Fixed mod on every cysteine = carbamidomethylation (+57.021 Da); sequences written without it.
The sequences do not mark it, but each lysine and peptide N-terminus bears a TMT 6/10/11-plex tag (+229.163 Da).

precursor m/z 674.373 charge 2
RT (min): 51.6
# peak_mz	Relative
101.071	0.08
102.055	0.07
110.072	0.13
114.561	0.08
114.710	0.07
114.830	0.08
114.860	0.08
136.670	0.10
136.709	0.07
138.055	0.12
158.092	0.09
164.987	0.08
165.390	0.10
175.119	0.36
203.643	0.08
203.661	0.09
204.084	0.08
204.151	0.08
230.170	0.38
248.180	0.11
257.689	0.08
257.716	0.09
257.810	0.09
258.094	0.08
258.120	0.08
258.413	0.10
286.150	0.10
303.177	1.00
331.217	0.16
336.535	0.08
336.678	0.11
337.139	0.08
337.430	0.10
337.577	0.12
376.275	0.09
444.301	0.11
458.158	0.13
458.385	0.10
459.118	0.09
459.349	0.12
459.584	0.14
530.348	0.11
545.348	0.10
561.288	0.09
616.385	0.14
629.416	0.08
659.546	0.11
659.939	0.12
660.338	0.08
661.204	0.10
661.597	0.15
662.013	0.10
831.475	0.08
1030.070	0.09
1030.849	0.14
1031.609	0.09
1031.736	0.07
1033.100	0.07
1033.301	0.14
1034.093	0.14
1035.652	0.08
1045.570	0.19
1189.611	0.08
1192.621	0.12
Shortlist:
* TLTASQVDQR - 99%
Modified residues: only the fixed ones | Elemental formula: C53[13C]4H99N16[15N]O20 | Calculated monoisotopic mass: 1346.7357 Da | Taxon: Mus musculus | Observed mass: 1346.731 Da
Assignments:
101.071	Q immonium
158.092	y1-NH3
175.119	y1
230.170	intact tag
286.150	y2-NH3
303.177	y2
331.217	b1
444.301	b2
545.348	b3
616.385	b4
831.475	b6
1045.570	b8

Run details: The biological material was derived from Mus musculus. Experimental condition: material: primary lung fibroblasts; tmt channels: control, hypoosmotic, hyperosmotic, low temperature, high temperature (duplicates) mixed in one run. Digested with trypsin. For these measurements the instrument was Q Exactive and fragmentation was done by HCD.